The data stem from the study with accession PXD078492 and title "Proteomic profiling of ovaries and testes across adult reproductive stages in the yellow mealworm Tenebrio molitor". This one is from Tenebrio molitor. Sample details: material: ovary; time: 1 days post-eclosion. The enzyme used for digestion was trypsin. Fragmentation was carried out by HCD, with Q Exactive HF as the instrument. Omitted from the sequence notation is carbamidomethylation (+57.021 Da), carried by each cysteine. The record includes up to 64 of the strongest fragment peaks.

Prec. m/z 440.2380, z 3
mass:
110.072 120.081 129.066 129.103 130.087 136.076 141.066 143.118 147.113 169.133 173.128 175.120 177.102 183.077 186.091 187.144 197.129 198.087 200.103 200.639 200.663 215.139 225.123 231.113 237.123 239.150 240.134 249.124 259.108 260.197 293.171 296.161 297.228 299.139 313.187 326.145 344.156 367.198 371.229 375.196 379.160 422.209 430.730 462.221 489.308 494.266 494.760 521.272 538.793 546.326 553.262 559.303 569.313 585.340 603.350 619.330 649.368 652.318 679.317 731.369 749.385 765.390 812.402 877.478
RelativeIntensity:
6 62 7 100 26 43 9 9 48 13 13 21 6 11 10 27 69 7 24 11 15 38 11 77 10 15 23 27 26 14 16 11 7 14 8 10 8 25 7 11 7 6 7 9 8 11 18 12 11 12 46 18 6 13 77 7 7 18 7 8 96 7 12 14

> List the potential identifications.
{"ELAQKPVGEGYK": 0.99}

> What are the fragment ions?
147.113 (y1); 367.198 (y3); 553.262 (y5); 749.385 (y7); 375.196 (y7 2+); 877.478 (y8); 538.793 (y10 2+); 129.103 (y1-H2O); 130.087 (y1-NH3); 731.369 (y7-H2O); 430.730 (y8-NH3 2+); 494.266 (y9-H2O 2+); 494.760 (y9-NH3 2+); 225.123 (b2-H2O); 296.161 (b3-H2O); 649.368 (b6-H2O); 215.139 (a2); 313.187 (internal-LAQ); 136.076 (imm Y)

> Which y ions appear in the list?
y1, y3, y5, y7, y8 and y10.

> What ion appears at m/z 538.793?
For m/z 538.793, the assignment is y10 2+: the last 10 residues (AQKPVGEGYK), charge 2+.

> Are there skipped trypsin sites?
Missed sites: 0.

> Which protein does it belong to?
Peptidyl-prolyl cis-trans isomerase (GEV33_011088, A0A8J6HC67), residues 67 to 78.